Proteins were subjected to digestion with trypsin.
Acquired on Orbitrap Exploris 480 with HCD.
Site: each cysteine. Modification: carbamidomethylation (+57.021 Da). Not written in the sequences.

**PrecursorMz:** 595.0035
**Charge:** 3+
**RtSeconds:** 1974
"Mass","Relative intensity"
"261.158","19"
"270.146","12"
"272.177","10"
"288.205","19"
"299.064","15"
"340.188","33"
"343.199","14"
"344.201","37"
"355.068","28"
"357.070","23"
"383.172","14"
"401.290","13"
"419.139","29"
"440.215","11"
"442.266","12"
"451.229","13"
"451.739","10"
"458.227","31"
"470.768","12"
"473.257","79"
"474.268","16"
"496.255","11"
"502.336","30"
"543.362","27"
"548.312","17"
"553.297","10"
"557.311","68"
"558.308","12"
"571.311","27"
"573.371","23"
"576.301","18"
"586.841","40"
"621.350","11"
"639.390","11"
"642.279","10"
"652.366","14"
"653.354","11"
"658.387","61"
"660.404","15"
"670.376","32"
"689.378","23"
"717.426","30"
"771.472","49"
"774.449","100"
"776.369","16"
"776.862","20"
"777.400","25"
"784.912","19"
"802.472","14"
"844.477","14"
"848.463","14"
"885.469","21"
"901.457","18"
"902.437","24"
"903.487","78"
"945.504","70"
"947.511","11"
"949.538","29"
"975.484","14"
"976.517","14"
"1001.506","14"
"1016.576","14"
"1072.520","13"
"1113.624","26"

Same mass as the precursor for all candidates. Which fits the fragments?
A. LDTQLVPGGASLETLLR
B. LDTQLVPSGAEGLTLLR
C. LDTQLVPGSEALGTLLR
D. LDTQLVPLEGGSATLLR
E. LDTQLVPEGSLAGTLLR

Best fit: D

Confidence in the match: 0.99
Annotated peaks:
y2 288.205
internal PLE 340.188
internal TQL 343.199
y3 401.290
b4-H2O 440.215
internal TQLV 442.266
b4 458.227
y4 502.336
y11-H2O 2+ 548.312
b5-H2O 553.297
y11 2+ 557.311
b5 571.311
y5 573.371
b6-H2O 652.366
b6-NH3 653.354
y6 660.404
b6 670.376
y7 717.426
y8 774.449
y9-H2O 885.469
y9 903.487
y10 1016.576
y11 1113.624